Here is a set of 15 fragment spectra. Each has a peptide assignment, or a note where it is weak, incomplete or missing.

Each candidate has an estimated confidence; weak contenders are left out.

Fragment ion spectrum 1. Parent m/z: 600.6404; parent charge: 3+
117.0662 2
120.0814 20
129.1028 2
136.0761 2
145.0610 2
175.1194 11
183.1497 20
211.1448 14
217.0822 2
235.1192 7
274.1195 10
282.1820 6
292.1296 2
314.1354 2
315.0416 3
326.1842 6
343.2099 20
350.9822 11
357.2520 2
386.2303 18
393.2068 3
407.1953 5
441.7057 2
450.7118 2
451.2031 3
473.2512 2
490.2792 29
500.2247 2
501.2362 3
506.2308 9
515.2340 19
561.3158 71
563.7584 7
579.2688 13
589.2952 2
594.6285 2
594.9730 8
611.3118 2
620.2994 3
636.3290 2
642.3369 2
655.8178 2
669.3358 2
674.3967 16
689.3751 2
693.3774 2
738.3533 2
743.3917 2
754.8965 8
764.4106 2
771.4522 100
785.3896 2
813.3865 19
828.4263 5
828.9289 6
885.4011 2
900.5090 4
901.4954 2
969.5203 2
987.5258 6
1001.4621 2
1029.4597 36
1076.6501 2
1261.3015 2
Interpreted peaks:
y1 +R 175.1194
y3 +PA 343.2099
y4 +F 490.2792
y5 +A 561.3158
y6 +L 674.3967
y7 +P 771.4522
y7^2 386.2303
y9 +SE 987.5258
y12^2 +RPH 689.3751
y13^2 +M 754.8965
y14^2 +F 828.4263
b2 +GS 145.0610
b3 +F 292.1296
b5 +MR 579.2688
b7 +PH 813.3865
b7^2 407.1953
b8^2 +S 450.7118
b9 +E 1029.4597
b9^2 515.2340
b10^2 +P 563.7584
b11^2 +L 620.2994
b12^2 +A 655.8178
y3-17 326.1842
y4-17 473.2512
y9-18 969.5203
b3-18 274.1195
b8-18^2 441.7057
b9-18^2 506.2308
a2 117.0662
a7 785.3896
a9 1001.4621
precursor-18^3 594.6285
int PL-28 183.1497
int PL 211.1448
int SE 217.0822
int PH 235.1192
int PLA 282.1820
int SEP 314.1354
imm. F 120.0814
y14^2 isotope 828.9289
Candidate: GSFMRPHSEPLAFPAR
How sure: 0.99
Mods: none
Intensity explained: 89%

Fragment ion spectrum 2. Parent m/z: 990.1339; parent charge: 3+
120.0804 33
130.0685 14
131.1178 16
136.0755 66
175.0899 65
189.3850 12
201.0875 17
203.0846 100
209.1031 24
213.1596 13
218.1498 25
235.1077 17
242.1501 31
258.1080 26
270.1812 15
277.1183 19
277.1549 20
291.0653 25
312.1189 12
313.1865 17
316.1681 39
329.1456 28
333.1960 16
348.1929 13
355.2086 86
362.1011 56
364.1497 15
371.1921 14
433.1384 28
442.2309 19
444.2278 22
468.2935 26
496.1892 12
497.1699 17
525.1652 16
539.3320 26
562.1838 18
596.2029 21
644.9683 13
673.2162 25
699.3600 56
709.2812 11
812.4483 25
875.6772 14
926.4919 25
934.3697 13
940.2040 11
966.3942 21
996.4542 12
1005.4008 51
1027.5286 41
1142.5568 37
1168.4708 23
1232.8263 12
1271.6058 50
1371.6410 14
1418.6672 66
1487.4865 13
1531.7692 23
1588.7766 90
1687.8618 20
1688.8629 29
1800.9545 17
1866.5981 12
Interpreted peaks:
y2 +AK 218.1498
y3 +H 355.2086
y4 +I 468.2935
y5 +A 539.3320
y6 +C(+57.02) 699.3600
y7 +L 812.4483
y8 +N 926.4919
y9 +T 1027.5286
y10 +D 1142.5568
y11 +E 1271.6058
y12 +F 1418.6672
y13 +L 1531.7692
y14 +G 1588.7766
y15 +V 1687.8618
y16 +L 1800.9545
b2 +MA 203.0846
b3 +L 316.1681
b8 934.3697
b9 +A 1005.4008
b10 +Y 1168.4708
a2 175.0899
int EA 201.0875
int HA 209.1031
int LV 213.1596
int AY 235.1077
int LVG 270.1812
int FE 277.1183
int YL 277.1549
int AYL 348.1929
int EAY 364.1497
imm. F 120.0804
imm. Y 136.0755
y15 isotope 1688.8629
Candidate: MALQ(+0.98)EAC(+57.02)EAYLVGLFEDTNLC(+57.02)AIHAK
How sure: 0.98
Mods: deamidation on Q4, carbamidomethylation on C7 and carbamidomethylation on C21
Intensity explained: 67%

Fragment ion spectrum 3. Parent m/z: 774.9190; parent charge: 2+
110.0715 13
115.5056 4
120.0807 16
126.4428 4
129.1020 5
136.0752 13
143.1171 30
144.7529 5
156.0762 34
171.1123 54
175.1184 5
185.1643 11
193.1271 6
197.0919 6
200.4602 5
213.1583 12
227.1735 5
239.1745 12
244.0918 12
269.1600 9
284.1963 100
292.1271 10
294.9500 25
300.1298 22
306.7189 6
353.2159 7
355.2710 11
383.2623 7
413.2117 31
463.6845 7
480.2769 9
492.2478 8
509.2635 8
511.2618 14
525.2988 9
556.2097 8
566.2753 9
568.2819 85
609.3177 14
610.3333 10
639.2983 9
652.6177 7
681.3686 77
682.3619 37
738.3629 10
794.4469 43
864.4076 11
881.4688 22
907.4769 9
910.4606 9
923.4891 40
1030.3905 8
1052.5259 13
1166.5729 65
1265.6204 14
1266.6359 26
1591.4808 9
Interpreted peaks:
y1 +H 156.0762
y2 +I 269.1600
y4 +NQ 511.2618
y5 +G 568.2819
y6 +L 681.3686
y7 +I 794.4469
y8 +E 923.4891
y9 +E 1052.5259
y10 +N 1166.5729
b2 +GL 171.1123
b3 +L 284.1963
b4 +V 383.2623
b5-17 480.2769
b6-17 609.3177
b7-17 738.3629
a2 143.1171
a4 355.2710
int LV-28 185.1643
int LV 213.1583
int LL 227.1735
int NE 244.0918
int GNQ 300.1298
int LGNQ 413.2117
imm. H 110.0715
Candidate: GLLVNEEILGNQIH
How sure: 0.99
Mods: none
Intensity explained: 67%

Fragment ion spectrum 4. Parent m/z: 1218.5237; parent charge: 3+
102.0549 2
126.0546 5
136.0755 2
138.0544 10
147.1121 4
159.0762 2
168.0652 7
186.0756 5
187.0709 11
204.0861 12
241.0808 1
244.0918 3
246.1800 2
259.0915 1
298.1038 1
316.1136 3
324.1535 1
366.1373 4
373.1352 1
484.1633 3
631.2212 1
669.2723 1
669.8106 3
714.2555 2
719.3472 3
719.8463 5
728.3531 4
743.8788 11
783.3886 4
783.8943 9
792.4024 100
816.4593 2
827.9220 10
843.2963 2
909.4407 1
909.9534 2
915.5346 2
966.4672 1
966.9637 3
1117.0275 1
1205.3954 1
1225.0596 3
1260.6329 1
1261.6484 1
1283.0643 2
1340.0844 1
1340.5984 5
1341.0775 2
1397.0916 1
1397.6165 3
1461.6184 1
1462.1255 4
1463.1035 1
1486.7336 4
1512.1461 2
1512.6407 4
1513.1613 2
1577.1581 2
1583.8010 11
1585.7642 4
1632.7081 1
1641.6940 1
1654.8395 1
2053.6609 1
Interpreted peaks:
y1 +K 147.1121
y2 +V 246.1800
y7 816.4593
y8 +V 915.5346
y11 +TED 1260.6329
y13 +PE 1486.7336
y13^2 743.8788
y14 +P 1583.8010
y14^2 792.4024
y15 +A 1654.8395
y15^2 827.9220
y16^2 +Y 909.4407
y17^2 +N 966.4672
y20^2 +TAE 1117.0275
y22^2 +SE 1225.0596
y24^2 +N(+0.98)D 1340.0844
y26^2 +EN 1461.6184
y27^2 +T 1512.1461
b2 +GE 187.0709
b3 +G 244.0918
b4 +E 373.1352
b6 +EE 631.2212
b11 1205.3954
y14-18^2 783.3886
y14-17^2 783.8943
y29-17^2 1632.7081
b5-18 484.1633
b7-18 714.2555
b8-18 843.2963
a2 159.0762
int EE-18 241.0808
int EE 259.0915
int EGE-18 298.1038
int EGE 316.1136
int PPE 324.1535
int PPETED 669.2723
imm. E 102.0549
imm. Y 136.0755
y26^2 isotope 1462.1255
y27^2 isotope 1512.6407
Candidate: GEGEEETENN(+0.98)DSETAENYAPPETEDVSNRNVVK
How sure: 0.70
Close rivals: GEGEEETEN(+0.98)NDSETAENYAPPETEDVSNRNVVK (confidence 0.25)
Same sequence; the site is what is uncertain.

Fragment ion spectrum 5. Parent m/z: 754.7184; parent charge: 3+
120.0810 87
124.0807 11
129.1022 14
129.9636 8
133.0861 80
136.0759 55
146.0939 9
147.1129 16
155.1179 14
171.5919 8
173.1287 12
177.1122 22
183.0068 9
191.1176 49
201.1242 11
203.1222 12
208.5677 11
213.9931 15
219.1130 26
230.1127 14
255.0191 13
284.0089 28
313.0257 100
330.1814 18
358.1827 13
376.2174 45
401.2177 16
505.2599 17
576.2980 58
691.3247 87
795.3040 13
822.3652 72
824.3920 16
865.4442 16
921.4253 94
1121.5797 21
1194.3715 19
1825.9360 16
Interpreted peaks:
y1 +K 147.1129
y3 +TQ 376.2174
y4 +E 505.2599
y5 +A 576.2980
y6 +D 691.3247
y7 +M 822.3652
y8 +V 921.4253
b2 +FA 219.1130
b8 865.4442
y1-18 129.1022
a2 191.1176
int SL-28 173.1287
int SL 201.1242
int TQ 230.1127
imm. F 120.0810
imm. Y 136.0759
Candidate: FAFSLIEGYISIVMDAETQK
How sure: 0.90
Mods: none
Intensity explained: 59%

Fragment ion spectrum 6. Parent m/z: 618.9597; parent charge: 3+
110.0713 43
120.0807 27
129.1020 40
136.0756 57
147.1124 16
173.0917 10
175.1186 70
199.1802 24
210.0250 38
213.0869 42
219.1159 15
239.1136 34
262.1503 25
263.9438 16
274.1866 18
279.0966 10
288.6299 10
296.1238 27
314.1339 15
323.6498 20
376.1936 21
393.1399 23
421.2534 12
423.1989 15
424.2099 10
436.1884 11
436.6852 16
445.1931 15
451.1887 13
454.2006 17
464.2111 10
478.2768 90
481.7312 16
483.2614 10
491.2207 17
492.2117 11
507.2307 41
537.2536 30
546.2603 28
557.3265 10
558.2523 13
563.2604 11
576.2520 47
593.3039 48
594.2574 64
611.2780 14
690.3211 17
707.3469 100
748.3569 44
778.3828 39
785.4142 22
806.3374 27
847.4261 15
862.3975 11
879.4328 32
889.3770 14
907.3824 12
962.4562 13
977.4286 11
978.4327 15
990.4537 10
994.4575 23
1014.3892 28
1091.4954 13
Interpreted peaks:
y1 +R 175.1186
y2 +V 274.1866
y3 +F 421.2534
y4 +G 478.2768
y5 +D 593.3039
y6 +N 707.3469
y7 +A 778.3828
y8 +T 879.4328
y9 +D 994.4575
y10^2 +P 546.2603
y6-17 690.3211
y8-17 862.3975
y9-17 977.4286
y10-18^2 537.2536
int PDT-18 296.1238
int PDT 314.1339
imm. H 110.0713
imm. F 120.0807
Candidate: (+42.01)-KHTGPNSPDTANDGFVR
How sure: 0.90
Mods: acetylation on the N-terminus
Intensity explained: 40%

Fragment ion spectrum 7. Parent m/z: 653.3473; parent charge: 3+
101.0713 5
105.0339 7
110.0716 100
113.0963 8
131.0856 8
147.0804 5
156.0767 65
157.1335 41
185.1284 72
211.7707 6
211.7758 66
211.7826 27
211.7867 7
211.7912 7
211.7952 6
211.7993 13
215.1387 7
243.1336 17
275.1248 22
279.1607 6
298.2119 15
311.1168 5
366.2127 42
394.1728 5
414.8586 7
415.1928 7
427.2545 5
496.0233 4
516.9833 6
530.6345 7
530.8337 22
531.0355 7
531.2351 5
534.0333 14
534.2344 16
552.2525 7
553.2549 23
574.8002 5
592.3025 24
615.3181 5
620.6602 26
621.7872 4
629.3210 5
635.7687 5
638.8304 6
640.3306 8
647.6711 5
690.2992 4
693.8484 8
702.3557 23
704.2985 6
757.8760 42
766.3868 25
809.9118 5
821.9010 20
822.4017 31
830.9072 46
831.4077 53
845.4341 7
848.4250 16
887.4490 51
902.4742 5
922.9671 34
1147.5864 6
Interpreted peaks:
y1 +H 156.0767
y3 +PL 366.2127
y5 +HH 640.3306
y7 +HA 848.4250
y9 +WL 1147.5864
y11^2 +QQ 702.3557
y12^2 +Q 766.3868
y13^2 +E 830.9072
y14^2 +L 887.4490
y15^2 +A 922.9671
b2 +LA 185.1284
b3 +L 298.2119
b4 +E 427.2545
b14^2 845.4341
y11-17^2 693.8484
y12-17^2 757.8760
y13-18^2 821.9010
y13-17^2 822.4017
b10-18^2 615.3181
a2 157.1335
precursor-17^3 647.6711
int LE-28 215.1387
int LE 243.1336
int HH 275.1248
imm. Q 101.0713
imm. H 110.0716
y13^2 isotope 831.4077
Candidate: LALEQQQWLHAHHPLH
How sure: 0.99
Mods: none
Intensity explained: 66%

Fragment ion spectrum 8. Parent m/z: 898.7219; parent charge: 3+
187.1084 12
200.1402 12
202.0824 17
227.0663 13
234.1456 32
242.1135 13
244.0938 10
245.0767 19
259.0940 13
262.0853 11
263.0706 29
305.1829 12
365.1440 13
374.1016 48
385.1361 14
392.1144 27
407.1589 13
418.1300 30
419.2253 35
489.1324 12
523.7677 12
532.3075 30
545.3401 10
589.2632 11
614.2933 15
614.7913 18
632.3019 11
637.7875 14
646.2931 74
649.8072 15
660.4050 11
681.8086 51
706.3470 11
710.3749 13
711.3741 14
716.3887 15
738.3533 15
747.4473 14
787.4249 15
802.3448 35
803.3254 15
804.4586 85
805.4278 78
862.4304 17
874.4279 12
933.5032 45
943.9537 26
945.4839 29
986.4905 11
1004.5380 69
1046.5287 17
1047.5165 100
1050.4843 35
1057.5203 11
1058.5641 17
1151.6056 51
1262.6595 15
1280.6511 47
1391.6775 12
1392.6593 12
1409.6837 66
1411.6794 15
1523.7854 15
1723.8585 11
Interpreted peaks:
y2 +SK 234.1456
y3 +A 305.1829
y4 +N 419.2253
y5 +I 532.3075
y6 +K 660.4050
y8 +GS 804.4586
y9 +E 933.5032
y10 +A 1004.5380
y11 +F 1151.6056
y12 +E 1280.6511
y13 +E 1409.6837
y16 +SNI 1723.8585
y16^2 862.4304
y17^2 +Y 943.9537
b3 +(+42.01)-MED 418.1300
y8-17 787.4249
y13-18 1391.6775
y13-17 1392.6593
int SN 202.0824
int ED-18 227.0663
int NE 244.0938
int ED 245.0767
int EE 259.0940
int M(+15.99)N 262.0853
int DM(+15.99) 263.0706
int YSN 365.1440
int EDM(+15.99)-18 374.1016
int EDM(+15.99) 392.1144
int NEY 407.1589
Candidate: (+42.01)-MEDM(+15.99)NEYSNIEEFAEGSKINASK
How sure: 0.98
Mods: acetylation on the N-terminus and oxidation on M4
Intensity explained: 51%

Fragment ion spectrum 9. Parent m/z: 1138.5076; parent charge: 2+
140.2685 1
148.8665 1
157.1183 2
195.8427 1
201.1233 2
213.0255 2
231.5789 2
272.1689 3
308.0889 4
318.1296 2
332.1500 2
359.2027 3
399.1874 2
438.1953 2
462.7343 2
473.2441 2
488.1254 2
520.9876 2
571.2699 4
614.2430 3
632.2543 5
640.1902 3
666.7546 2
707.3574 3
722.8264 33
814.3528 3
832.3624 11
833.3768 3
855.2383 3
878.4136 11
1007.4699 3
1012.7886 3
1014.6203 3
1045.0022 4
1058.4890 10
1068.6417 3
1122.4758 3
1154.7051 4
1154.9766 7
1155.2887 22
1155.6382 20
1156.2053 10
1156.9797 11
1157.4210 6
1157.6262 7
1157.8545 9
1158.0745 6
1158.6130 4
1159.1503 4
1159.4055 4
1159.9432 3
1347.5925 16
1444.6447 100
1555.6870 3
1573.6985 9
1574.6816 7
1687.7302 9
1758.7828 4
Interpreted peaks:
y2 +PR 272.1689
y3 +S 359.2027
y4 +N 473.2441
y6 +SF 707.3574
y8 +GN 878.4136
y9 +E 1007.4699
y10 +D 1122.4758
y12 +PQ 1347.5925
y13 +P 1444.6447
y13^2 722.8264
y14 +E 1573.6985
y15 +N 1687.7302
y16 +A 1758.7828
b2 +TV 201.1233
b8 832.3624
y14-18 1555.6870
b4-18 399.1874
b6-18 571.2699
b8-18 814.3528
int SET 318.1296
int NEPP 438.1953
Candidate: TVSETANEPPQDEGNSFNSPR
How sure: 0.99
Mods: none
Intensity explained: 55%

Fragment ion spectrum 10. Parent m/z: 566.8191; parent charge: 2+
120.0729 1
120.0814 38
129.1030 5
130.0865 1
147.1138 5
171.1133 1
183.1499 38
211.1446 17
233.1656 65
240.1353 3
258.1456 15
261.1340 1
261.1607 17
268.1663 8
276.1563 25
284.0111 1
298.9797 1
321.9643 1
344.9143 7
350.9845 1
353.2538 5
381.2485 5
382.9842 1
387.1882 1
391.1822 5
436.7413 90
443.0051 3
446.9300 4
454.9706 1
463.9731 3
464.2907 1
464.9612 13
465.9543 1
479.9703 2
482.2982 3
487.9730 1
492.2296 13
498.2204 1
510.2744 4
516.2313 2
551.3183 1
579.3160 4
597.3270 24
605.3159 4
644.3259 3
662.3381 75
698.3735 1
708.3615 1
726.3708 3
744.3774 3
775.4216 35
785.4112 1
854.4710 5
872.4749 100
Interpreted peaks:
y1 +K 147.1138
y2 +E 276.1563
y3 +D 391.1822
y4 +T 492.2296
y5 +L 605.3159
y6 +G 662.3381
y7 +L 775.4216
y8 +P 872.4749
y8^2 436.7413
y9^2 +F 510.2744
b2 +LF 261.1607
y1-18 129.1030
y1-17 130.0865
y2-18 258.1456
y6-18 644.3259
y8-18 854.4710
a2 233.1656
int LG 171.1133
int PL-28 183.1499
int PL 211.1446
int PLG 268.1663
int PLGL 381.2485
int GLTD 387.1882
int PLGLT 482.2982
int PLGLTD 597.3270
imm. F 120.0814
Candidate: LFPLGLTDEK
How sure: 0.99
Mods: none
Intensity explained: 90%

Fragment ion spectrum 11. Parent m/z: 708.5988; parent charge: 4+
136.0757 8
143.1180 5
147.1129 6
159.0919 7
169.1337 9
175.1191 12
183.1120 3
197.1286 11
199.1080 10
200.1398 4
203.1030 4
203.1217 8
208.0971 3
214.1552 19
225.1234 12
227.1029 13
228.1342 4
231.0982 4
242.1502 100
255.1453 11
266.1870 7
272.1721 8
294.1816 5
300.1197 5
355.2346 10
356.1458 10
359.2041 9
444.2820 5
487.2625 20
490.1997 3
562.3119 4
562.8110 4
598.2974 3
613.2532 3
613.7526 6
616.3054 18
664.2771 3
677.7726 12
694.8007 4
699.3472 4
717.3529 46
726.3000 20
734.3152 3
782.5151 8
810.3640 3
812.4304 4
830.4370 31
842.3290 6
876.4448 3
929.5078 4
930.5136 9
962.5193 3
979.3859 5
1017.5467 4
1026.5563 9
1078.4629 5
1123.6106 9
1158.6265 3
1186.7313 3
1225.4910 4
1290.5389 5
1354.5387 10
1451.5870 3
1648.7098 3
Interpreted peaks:
y1 +R 175.1191
y2 +P 272.1721
y3 +S 359.2041
y4 +Q 487.2625
y5 +E 616.3054
y6 +T 717.3529
y7 +I 830.4370
y8 +V 929.5078
y9 +P 1026.5563
y10 +P 1123.6106
y10^2 562.3119
b2 +IQ 242.1502
b3 +I 355.2346
y2-17 255.1453
y5-18 598.2974
y6-18 699.3472
y7-18 812.4304
b2-17 225.1234
a2 214.1552
int PV-28 169.1337
int PV 197.1286
int PE-28 199.1080
int TE-28 203.1030
int PE 227.1029
int TE 231.0982
int PPV 294.1816
int PEE 356.1458
imm. Y 136.0757
y10^2 isotope 562.8110
Candidate: IQIPEEYEGHHVM(+15.99)EPPVITEQSPR
How sure: 0.99
Mods: oxidation on M13
Intensity explained: 69%

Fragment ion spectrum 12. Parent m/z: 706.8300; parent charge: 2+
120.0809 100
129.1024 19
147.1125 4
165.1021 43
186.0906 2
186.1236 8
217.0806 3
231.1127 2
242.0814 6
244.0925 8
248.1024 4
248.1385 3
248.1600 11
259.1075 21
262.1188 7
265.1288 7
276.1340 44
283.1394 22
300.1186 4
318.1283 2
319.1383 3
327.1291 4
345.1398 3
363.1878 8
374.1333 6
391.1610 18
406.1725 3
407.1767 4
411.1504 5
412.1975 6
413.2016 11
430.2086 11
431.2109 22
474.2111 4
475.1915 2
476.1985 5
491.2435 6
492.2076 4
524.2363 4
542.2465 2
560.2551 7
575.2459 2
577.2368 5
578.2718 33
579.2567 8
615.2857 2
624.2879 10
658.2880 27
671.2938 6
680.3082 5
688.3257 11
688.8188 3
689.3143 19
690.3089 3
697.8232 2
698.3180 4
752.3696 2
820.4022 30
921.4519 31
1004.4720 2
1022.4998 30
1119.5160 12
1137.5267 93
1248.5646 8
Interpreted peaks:
y1 +K 147.1125
y2 +T 248.1600
y3 +D 363.1878
y4 +Q 491.2435
y5 +S 578.2718
y7 +LE 820.4022
y8 +T 921.4519
y9 +T 1022.4998
y10 +D 1137.5267
b2 +FQ 276.1340
b3 +D 391.1610
b4 +T 492.2076
y1-18 129.1024
y10-18 1119.5160
y10-18^2 560.2551
y11-17 1248.5646
y11-18^2 624.2879
b2-17 259.1075
b3-17 374.1333
b5-18 575.2459
b6-18 688.3257
b6-17 689.3143
a2 248.1385
precursor-18^2 697.8232
precursor-17^2 698.3180
int DT 217.0806
int QD 244.0925
int DTT-18 300.1186
int DTT 318.1283
int QDT-18 327.1291
int QDT 345.1398
int DTTL 431.2109
imm. F 120.0809
Candidate: FQDTTLESQDTK
How sure: 0.99
Mods: none
Intensity explained: 73%

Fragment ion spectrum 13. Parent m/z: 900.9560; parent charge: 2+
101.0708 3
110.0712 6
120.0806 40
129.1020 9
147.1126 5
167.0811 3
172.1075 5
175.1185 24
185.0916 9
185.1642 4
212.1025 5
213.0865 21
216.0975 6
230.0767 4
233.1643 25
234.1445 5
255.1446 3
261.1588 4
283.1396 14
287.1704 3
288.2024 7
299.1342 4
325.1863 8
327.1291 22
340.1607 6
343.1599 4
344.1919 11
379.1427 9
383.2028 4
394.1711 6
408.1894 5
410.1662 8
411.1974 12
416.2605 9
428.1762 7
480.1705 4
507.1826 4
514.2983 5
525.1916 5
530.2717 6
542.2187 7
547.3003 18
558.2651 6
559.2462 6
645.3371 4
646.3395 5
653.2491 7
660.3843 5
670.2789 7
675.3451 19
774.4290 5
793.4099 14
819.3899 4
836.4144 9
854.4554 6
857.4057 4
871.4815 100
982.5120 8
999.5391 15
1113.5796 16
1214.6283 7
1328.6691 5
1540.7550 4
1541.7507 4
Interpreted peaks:
y1 +R 175.1185
y2 +L 288.2024
y3 +Q 416.2605
y4 +M 547.3003
y5 +I 660.3843
y6 +N 774.4290
y7 +P 871.4815
y8 +Q 999.5391
y9 +N 1113.5796
y10 +T 1214.6283
y11 +N 1328.6691
y13 +PD 1540.7550
b2 +FL 261.1588
y4-17 530.2717
y7-17 854.4554
y8-17 982.5120
a2 233.1643
int PD-28 185.0916
int PN 212.1025
int PD 213.0865
int NT 216.0975
int DN 230.0767
int PNI 325.1863
int PDN 327.1291
int NQP 340.1607
int PDNT 428.1762
int PDNTN 542.2187
int PDNTNQ 670.2789
imm. Q 101.0708
imm. F 120.0806
y13 isotope 1541.7507
Candidate: FLPDNTNQPNIMQLR
How sure: 0.99
Mods: none
Intensity explained: 66%

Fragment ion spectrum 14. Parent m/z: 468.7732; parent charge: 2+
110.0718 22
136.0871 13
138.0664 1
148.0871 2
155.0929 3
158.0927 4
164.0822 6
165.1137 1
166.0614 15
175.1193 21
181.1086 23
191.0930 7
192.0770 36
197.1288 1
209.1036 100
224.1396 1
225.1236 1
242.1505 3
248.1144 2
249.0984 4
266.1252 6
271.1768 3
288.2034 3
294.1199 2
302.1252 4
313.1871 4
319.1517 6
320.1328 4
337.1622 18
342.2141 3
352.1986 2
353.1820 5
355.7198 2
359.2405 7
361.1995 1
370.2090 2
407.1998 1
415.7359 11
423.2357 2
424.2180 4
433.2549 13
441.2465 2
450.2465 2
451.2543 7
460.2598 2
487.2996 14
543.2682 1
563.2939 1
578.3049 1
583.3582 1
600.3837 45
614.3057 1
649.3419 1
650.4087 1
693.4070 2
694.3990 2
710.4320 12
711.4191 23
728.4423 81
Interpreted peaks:
y1 +R 175.1193
y2 +L 288.2034
y3 +A 359.2405
y4 +Q 487.2996
y5 +L 600.3837
y6 +Q 728.4423
y7^2 +H 433.2549
b2 +AH 209.1036
b3 +Q 337.1622
b4 +L 450.2465
b5 +Q 578.3049
b6 +A 649.3419
y1-17 158.0927
y2-17 271.1768
y3-17 342.2141
y5-17 583.3582
y6-17 711.4191
b2-18 191.0930
b3-18 319.1517
b3-17 320.1328
a2 181.1086
precursor-17^2 460.2598
int QL 242.1505
int HQ 266.1252
int LQA 313.1871
int QLQ 370.2090
int QLQA 441.2465
imm. H 110.0718
Candidate: AHQLQALR
How sure: 0.99
Mods: none
Intensity explained: 74%

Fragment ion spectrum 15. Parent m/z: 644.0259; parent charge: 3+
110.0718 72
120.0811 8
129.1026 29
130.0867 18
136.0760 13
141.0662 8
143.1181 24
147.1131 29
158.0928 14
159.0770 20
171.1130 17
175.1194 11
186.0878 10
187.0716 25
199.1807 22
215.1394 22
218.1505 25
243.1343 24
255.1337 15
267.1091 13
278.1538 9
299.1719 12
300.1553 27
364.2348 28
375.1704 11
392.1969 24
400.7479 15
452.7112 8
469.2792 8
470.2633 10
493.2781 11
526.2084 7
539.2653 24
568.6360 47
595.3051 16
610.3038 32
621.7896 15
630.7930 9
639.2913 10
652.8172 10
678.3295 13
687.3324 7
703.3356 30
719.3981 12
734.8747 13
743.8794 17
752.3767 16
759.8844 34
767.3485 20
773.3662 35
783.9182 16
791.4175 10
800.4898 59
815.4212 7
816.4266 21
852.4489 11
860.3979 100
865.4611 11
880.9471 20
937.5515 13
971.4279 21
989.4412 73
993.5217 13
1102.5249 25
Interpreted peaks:
y1 +K 147.1131
y2 +A 218.1505
y8 800.4898
y8^2 400.7479
y9 +H 937.5515
y9^2 469.2792
y13^2 719.3981
y14^2 +E 783.9182
y15^2 +H 852.4489
y15^3 568.6360
b3 +LLH 364.2348
b4 +E 493.2781
b6 +MQ 752.3767
b7 +I 865.4611
b8 +Q 993.5217
b13^2 743.8794
y1-18 129.1026
y1-17 130.0867
b13-18^2 734.8747
b14-18^2 791.4175
a2 199.1807
int PTASL 470.2633
int HEMQ 526.2084
imm. H 110.0718
Candidate: LLHEMQIQHPTASLIAK
How sure: 0.99
Mods: none
Intensity explained: 38%

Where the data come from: Origin (species): Homo sapiens. Acquired with HCD fragmentation.